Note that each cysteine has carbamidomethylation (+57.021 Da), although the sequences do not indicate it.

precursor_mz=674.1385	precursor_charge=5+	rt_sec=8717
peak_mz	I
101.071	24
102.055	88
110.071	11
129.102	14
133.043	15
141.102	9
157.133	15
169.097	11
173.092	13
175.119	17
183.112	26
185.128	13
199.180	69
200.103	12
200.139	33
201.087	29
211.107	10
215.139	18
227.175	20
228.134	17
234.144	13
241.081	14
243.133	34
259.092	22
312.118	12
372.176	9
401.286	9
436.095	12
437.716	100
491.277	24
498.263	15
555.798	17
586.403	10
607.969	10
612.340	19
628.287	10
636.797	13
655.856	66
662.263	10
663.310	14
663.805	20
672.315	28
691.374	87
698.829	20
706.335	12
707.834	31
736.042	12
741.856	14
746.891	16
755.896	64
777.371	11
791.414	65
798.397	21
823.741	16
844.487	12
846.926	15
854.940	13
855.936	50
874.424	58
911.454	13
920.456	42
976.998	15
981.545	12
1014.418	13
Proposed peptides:
  QVEQEKCEIQAALEEAEASLEHEEGKILR - 50%
  QVEQEKCELQAALEEAEASLEHEEGKILR - 50%
Leucine and isoleucine cannot be told apart here.
Precursor neutral mass: 3365.656 Da
Labelled peaks, assuming the first: 101.071 a1, 102.055 imm(E), 110.071 imm(H), 133.043 imm(C(cam)), 157.133 int AL-CO, 173.092 int EA-CO, 175.119 y1, 185.128 int AL, 199.180 int IL-CO, 200.103 int QA, 200.139 a2, 201.087 int EA, 211.107 b2-NH3, 215.139 int EI-CO, 227.175 int IL, 228.134 b2, 241.081 int EE-H2O, 243.133 int EI, 259.092 int EE, 372.176 int LEE, 401.286 y3, 491.277 y8++, 555.798 y9++, 586.403 y5, 612.340 y10++, 628.287 b10-NH3++, 636.797 b10++, 655.856 y11++, 663.310 b11-H2O++, 663.805 b11-NH3++, 672.315 b11++, 691.374 y12++, 698.829 b12-H2O++, 707.834 b12++, 746.891 y13-H2O++, 755.896 y13++, 791.414 y14++, 844.487 y7, 846.926 y15-H2O++, 855.936 y15++, 911.454 y16-H2O++, 920.456 y16++, 976.998 y17++, 981.545 y8, 1014.418 b8-NH3

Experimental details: The sample is from Homo sapiens. Proteins were proteolysed with trypsin. Ion dissociation was performed by HCD.